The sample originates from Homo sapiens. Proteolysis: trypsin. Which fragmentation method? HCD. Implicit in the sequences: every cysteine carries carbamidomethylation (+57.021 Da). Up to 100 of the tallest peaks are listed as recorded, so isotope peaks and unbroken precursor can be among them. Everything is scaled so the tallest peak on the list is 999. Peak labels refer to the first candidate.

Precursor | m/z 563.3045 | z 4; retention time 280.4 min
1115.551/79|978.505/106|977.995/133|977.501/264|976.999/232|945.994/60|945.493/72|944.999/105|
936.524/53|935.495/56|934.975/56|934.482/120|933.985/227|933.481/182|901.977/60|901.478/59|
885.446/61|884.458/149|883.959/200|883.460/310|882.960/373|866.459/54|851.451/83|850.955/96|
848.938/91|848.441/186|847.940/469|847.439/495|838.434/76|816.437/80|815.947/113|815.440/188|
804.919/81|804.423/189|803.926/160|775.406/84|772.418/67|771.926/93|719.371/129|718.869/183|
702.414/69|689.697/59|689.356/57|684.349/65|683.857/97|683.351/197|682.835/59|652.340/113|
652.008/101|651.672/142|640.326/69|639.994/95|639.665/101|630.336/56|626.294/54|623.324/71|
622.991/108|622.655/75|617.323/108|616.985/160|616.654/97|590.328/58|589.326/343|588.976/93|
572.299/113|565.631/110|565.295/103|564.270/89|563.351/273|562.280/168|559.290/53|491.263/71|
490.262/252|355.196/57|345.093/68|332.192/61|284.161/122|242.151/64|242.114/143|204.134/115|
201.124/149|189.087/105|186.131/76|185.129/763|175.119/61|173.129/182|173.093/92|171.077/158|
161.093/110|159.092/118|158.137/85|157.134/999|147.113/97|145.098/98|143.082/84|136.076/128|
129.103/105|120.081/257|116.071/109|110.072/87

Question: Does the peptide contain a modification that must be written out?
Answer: Yes. The peptide carries the following: oxidation on M14.

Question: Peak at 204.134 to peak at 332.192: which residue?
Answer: The observed gap, 128.058, agrees with the residue mass of glutamine (Q), 128.059.

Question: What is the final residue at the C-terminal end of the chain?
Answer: K = lysine.

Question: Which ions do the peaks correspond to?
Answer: 110.07 Imm-H, 129.10 y1-H2O, 145.10 internal TA-CO, 147.11 y1, 157.13 a2, 158.14 a2 13C, 161.09 internal ST-CO, 171.08 internal ST-H2O, 173.09 internal TA, 173.13 internal LS-CO, 185.13 b2, 186.13 b2 13C, 189.09 internal ST, 201.12 internal LS, 204.13 y2, 242.15 internal GLA, 332.19 y3, 490.26 y5, 491.26 y5 13C, 565.30 y16+++, 565.63 y16+++ 13C, 572.30 y6-NH3, 588.98 y17+++, 589.33 y6, 590.33 y6 13C, 622.66 y18+++, 622.99 y18+++ 13C, 623.32 y18+++ 13C2, 651.67 y19+++, 652.01 y19+++ 13C, 652.34 y19+++ 13C2, 683.35 y12++, 683.86 y12++ 13C, 689.36 y20+++, 689.70 y20+++ 13C, 702.41 y7, 718.87 y13++, 719.37 y13++ 13C, 771.93 y15-CH4SO++, 775.41 y14++, 803.93 y15++, 804.42 y15++ 13C, 804.92 y15++ 13C2, 815.44 y16-CH4SO++, 815.95 y16-CH4SO++ 13C, 838.43 y16-H2O++, 847.44 y16++, 847.94 y16++ 13C, 848.44 y16++ 13C2, 848.94 y16++ 13C3, 850.96 y17-CH4SO++, 851.45 y17-CH4SO++ 13C, 882.96 y17++, 883.46 y17++ 13C, 883.96 y17++ 13C2, 884.46 y17++ 13C3, 901.48 y18-CH4SO++, 901.98 y18-CH4SO++ 13C, 933.48 y18++, 933.99 y18++ 13C, 934.48 y18++ 13C2, 945.00 y19-CH4SO++, 945.49 y19-CH4SO++ 13C, 945.99 y19-CH4SO++ 13C2, 977.00 y19++, 977.50 y19++ 13C, 978.00 y19++ 13C2, 978.51 y19++ 13C3, 1115.55 y10

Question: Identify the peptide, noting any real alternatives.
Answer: LALSTASGLAHLHM(ox)EIVGTQGK, very strong, 99%

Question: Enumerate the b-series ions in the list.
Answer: b2.

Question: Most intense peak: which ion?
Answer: That's a2 at m/z 157.134, in other words the first 2 residues (LA), charge 1+, minus CO.

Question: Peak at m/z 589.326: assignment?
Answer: m/z 589.326 = y6; the last 6 residues (VGTQGK), charge 1+.